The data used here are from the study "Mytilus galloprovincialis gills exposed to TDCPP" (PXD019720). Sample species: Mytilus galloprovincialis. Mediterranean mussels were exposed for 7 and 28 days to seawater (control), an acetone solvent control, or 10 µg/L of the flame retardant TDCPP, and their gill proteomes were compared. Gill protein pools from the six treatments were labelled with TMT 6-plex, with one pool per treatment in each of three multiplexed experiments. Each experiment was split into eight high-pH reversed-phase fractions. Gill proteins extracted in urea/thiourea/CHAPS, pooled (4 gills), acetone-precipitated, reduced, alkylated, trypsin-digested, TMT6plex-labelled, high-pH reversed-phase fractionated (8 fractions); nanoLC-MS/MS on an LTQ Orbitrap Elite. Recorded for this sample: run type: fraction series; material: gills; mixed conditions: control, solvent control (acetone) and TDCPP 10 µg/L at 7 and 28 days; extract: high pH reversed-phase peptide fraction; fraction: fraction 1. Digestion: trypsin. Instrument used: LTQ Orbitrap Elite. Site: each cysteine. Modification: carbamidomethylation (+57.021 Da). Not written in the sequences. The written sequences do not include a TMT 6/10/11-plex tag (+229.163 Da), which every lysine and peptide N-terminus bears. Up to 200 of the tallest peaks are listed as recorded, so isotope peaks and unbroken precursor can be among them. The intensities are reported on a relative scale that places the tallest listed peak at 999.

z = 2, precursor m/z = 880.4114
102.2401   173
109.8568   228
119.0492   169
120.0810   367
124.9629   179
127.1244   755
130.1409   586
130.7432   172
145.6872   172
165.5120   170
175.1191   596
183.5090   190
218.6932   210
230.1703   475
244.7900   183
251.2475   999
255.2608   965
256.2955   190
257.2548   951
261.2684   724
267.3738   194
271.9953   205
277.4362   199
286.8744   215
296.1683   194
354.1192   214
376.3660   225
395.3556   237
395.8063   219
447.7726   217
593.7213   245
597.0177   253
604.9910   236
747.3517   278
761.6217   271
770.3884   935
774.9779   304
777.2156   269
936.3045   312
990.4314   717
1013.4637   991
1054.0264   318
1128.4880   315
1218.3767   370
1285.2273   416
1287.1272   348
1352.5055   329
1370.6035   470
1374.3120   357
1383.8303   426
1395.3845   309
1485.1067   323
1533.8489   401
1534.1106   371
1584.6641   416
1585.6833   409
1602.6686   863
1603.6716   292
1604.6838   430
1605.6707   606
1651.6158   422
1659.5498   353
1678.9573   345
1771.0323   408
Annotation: 175.1191 y1, 770.3884 y6, 1013.4637 y8, 1128.4880 y9, 1370.6035 y11, 747.3517 b4, 990.4314 b6, 120.0810 F immonium, 230.1703 intact tag, 127.1244 reporter, 130.1409 reporter
Top hit: CIEDQDFYEGVR 0.90
Modifications: only the fixed ones; Calculated mass: 1758.8086 Da; Explained intensity: 26%; Bonds covered: 5 of 11